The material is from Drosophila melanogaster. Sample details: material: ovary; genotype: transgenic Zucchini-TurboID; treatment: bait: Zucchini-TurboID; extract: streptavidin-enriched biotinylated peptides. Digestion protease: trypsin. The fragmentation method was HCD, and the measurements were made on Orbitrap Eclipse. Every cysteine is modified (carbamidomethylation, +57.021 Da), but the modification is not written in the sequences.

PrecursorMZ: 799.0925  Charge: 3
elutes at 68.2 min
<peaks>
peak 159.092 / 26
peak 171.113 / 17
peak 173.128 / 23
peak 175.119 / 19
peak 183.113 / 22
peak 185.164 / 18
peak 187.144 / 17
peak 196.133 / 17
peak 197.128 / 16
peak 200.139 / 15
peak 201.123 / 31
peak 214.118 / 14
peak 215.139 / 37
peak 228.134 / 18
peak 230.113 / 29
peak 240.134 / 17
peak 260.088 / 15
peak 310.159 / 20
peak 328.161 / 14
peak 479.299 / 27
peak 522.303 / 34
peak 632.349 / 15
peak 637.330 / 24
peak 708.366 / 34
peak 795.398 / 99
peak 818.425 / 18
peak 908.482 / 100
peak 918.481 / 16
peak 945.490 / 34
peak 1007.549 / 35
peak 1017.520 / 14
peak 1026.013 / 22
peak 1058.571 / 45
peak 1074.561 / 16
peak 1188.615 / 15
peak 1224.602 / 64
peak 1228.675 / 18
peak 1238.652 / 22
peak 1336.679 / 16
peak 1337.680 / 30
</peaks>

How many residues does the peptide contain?
Residue count: 22.

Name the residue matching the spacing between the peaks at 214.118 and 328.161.
Gap of 114.043 observed, consistent with residue mass 114.043 for asparagine (N).

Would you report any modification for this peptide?
None.

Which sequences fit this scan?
{"VNNVPHLGNIIGCVLSADIYAR": "very high, 99%"}

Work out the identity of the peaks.
175.119 y1 | 522.303 y4 | 637.330 y5 | 708.366 y6 | 795.398 y7 | 908.482 y8 | 1007.549 y9 | 1224.602 y11 | 1337.680 y12 | 214.118 b2 | 328.161 b3 | 945.490 b9 | 1058.571 b10 | 1228.675 b12 | 310.159 y5-H2O²⁺ | 171.113 internal LG | 173.128 internal LS-CO | 183.113 internal LS-H2O | 197.128 internal VP | 200.139 internal NI-CO | 201.123 internal LS | 228.134 internal NI | 632.349 internal PHLGNI

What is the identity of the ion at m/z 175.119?
The annotation at m/z 175.119 is y1, which stands for the last residue (R), charge 1+.